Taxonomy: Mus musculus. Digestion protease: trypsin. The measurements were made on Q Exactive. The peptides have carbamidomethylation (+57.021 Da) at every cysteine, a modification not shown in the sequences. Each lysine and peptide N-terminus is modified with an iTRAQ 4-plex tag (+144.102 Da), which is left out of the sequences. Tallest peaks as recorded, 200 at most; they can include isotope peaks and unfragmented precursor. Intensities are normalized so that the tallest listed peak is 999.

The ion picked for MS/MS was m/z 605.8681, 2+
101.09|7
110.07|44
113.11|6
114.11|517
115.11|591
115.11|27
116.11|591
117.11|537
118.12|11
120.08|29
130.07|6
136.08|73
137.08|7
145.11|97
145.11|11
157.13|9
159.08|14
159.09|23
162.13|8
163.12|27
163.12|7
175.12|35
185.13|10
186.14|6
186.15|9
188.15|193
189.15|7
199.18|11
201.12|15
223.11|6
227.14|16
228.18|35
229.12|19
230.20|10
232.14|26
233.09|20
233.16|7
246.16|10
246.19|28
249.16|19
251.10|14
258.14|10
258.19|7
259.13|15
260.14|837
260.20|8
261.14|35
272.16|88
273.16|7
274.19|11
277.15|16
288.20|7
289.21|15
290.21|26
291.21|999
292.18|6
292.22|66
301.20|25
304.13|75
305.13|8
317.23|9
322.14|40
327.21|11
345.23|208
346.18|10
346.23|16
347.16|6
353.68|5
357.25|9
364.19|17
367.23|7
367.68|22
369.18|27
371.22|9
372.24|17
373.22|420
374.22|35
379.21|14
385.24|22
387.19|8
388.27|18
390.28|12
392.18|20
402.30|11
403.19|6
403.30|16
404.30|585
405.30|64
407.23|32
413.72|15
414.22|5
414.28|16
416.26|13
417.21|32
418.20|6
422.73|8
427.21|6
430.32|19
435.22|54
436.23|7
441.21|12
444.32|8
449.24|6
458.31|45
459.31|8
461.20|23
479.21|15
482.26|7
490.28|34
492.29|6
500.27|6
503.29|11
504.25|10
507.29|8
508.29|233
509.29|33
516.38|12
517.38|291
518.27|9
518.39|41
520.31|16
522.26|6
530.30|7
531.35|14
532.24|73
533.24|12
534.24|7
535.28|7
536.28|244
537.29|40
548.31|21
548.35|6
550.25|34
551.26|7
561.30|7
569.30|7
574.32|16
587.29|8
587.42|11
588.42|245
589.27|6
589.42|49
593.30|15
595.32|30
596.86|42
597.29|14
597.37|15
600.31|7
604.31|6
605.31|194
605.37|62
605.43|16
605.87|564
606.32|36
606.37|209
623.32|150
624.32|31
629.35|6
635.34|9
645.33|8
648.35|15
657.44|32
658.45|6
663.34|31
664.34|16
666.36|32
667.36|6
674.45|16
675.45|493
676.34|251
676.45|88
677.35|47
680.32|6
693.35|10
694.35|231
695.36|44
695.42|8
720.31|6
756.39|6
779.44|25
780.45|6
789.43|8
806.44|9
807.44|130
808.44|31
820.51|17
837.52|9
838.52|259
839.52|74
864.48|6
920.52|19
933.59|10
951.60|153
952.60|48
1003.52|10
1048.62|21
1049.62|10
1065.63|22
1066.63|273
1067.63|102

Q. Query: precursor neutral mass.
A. 1209.722 Da, calculated as (m/z − 1.00728) × 2.

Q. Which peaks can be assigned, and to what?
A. reporter at 114.11; reporter at 115.11; reporter at 115.11; reporter at 116.11; reporter at 117.11; reporter iso1 at 118.12; imm. Y at 136.08; imm. Y iso1 at 137.08; whole tag at 145.11; internal-AL-CO at 157.13; internal-SA at 159.08; internal-AL at 185.13; internal-YS-CO at 223.11; a1 at 232.14; internal-YS-H2O at 233.09; internal-LY-CO at 249.16; internal-YS at 251.10; b1 at 260.14; b1 iso1 at 261.14; internal-SAL at 272.16; internal-SAL iso1 at 273.16; y1-NH3 at 274.19; internal-LY at 277.15; y1 at 291.21; y1 iso1 at 292.22; internal-YSA-H2O at 304.13; internal-YSA-H2O iso1 at 305.13; internal-YSA at 322.14; a2 at 345.23; internal-LYS-H2O at 346.18; a2 iso1 at 346.23; internal-LYS at 364.19; b2 at 373.22; b2 iso1 at 374.22; internal-SALI at 385.24; y2 at 404.30; y2 iso1 at 405.30; internal-LYSA at 435.22; internal-LYSA iso1 at 436.23; a3 at 508.29; a3 iso1 at 509.29; y3 at 517.38; b3-H2O at 518.27; y3 iso1 at 518.39; b3 at 536.28; b3 iso1 at 537.29; y4 at 588.42; y4 iso1 at 589.42; a4 at 595.32; parent-H2O(2+) at 596.86; parent-H2O(2+) iso1 at 597.37; parent(2+) at 605.87; parent(2+) iso1 at 606.37; b4 at 623.32; b4 iso1 at 624.32; y5-H2O at 657.44; y5-H2O iso1 at 658.45; a5 at 666.36; a5 iso1 at 667.36; y5 at 675.45; b5-H2O at 676.34; y5 iso1 at 676.45; b5-H2O iso1 at 677.35; b5 at 694.35; b5 iso1 at 695.36; a6 at 779.44; a6 iso1 at 780.45; b6-H2O at 789.43; b6 at 807.44; b6 iso1 at 808.44; y6-H2O at 820.51; y6 at 838.52; y6 iso1 at 839.52; b7 at 920.52; y7-H2O at 933.59; y7 at 951.60; y7 iso1 at 952.60

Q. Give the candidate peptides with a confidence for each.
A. DLYSALIK
Estimated confidence: confident, 99%

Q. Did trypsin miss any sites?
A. Missed sites: 0.

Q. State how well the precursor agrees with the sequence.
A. Taking 605.8679 as the calculated m/z, the error equals +0.3 ppm.

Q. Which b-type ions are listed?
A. b1, b2, b3, b4, b5, b6 and b7.